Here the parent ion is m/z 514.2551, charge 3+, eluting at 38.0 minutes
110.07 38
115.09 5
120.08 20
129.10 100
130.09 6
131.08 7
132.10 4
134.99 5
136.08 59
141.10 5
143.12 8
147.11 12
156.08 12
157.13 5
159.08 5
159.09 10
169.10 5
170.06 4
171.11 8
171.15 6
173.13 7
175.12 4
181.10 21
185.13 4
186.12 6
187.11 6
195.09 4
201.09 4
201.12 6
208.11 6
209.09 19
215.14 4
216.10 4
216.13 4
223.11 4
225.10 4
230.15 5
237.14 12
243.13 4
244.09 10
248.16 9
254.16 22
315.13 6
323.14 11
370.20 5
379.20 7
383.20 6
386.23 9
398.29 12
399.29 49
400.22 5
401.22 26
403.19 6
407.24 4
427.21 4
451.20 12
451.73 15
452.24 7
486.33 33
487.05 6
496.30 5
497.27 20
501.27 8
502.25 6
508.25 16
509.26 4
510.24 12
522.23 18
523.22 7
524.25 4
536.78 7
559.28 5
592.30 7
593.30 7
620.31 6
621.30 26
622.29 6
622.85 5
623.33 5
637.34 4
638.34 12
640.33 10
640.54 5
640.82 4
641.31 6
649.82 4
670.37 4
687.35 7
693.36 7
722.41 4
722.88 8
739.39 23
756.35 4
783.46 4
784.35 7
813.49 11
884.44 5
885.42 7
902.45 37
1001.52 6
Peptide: QPNEAVYTKMMTK - 0.99
PTMs: none
Elemental formula: C66H109N17O21S2
Calculated monoisotopic mass: 1539.7425 Da
Explained intensity: 47%
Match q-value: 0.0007
Source protein: Glucose-6-phosphate 1-dehydrogenase (G6PD, P11413)
Location: 395-407
Organism: Homo sapiens
Neutral mass: 1539.743 Da
Residues whose order the peaks leave open: Q1-E4
What each peak is:
y1	147.11
y2	248.16
y3	379.20
y4	510.24
y5	638.34
y6	739.39
y6++	370.20
y7	902.45
y7++	451.73
y8	1001.52
y8++	501.27
y9++	536.78
y1-H2O	129.10
y1-NH3	130.09
y2-H2O	230.15
y3-H2O++	181.10
y7-H2O	884.44
y10-H2O++	592.30
y11-NH3++	649.82
b2-H2O	208.11
b2-NH3	209.09
b3-NH3	323.14
b4-H2O	451.20
b5-H2O	522.23
b5-NH3	523.22
b6-H2O	621.30
b6-NH3	622.29
b7-H2O	784.35
b8-H2O	885.42
precursor-H2O+++	508.25
internal NEA	315.13
imm(Y)	136.08

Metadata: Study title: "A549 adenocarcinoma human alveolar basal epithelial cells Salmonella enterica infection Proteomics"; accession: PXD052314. Species in the dataset: Escherichia coli and Homo sapiens. Enzyme field: none; sample not digested. Spectra were recorded on Orbitrap Exploris 480 using HCD fragmentation.